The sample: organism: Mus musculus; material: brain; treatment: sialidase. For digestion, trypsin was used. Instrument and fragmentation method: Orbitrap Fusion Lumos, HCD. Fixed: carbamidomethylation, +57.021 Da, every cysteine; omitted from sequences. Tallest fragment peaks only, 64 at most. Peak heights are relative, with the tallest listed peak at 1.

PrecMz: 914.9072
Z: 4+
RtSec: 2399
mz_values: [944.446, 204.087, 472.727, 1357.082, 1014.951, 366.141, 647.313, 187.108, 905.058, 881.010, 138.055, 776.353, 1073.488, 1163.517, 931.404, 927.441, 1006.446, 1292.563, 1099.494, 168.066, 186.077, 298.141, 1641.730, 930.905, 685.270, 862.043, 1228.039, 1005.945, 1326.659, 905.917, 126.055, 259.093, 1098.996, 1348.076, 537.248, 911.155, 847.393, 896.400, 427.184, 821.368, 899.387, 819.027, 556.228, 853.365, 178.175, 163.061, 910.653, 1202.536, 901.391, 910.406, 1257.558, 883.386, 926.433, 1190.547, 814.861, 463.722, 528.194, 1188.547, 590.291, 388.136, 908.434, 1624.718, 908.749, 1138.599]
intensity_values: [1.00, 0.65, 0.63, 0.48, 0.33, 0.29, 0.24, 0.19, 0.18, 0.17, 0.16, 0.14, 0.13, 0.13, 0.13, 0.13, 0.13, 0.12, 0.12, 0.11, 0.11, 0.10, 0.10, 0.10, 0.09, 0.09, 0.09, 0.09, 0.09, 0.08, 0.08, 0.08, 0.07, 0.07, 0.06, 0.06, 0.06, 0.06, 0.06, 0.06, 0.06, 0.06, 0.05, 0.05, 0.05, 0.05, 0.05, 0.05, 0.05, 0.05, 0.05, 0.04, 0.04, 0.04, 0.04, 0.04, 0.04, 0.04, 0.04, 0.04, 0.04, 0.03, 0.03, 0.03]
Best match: EQEAEKVDEEEGEKTEPAPAEEQ[Deamidated]EPAEGTDQAR
Estimated probability: 0.90
Modified residues: deamidation on Q23
Explained intensity: 64%
Cleavages seen: 11 of 32
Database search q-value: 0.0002
From protein: A-kinase anchor protein 12 (Akap12, Q9WTQ5)
Species: Mus musculus
Measured neutral mass: 3655.600 Da
Residues the ladder does not order: E1-E16, P17-A18, P19-A20, T29-R33
Marked peaks: 259.093: int(EE) | 298.141: int(EPA) | 388.136: int(EEE) | 427.184: int(PAEE) | 463.722: y_9-H2O(2+) | 472.727: y_9(2+) | 537.248: y_10(2+) | 556.228: int(PAEEQ[Deamidated]) | 590.291: y_5 | 647.313: y_6 | 685.270: int(PAEEQ[Deamidated]E) | 776.353: y_7 | 814.861: y_15(2+) | 819.027: b_22(3+) | 847.393: y_8 | 862.043: b_23(3+) | 905.058: b_24(3+) | 910.406: parent-H2O(4+) | 910.653: parent-NH3(4+) | 926.433: y_9-H2O | 930.905: b_16(2+) | 931.404: b_16(2+) isotope | 944.446: y_9 | 1005.945: b_18-H2O(2+) | 1006.446: b_18-NH3(2+) | 1014.951: b_18(2+) | 1073.488: y_10 | 1098.996: b_20(2+) | 1099.494: b_20(2+) isotope | 1163.517: b_21(2+) | 1202.536: y_11 | 1228.039: b_22(2+) | 1292.563: b_23(2+) | 1348.076: b_24-H2O(2+) | 1357.082: b_24(2+)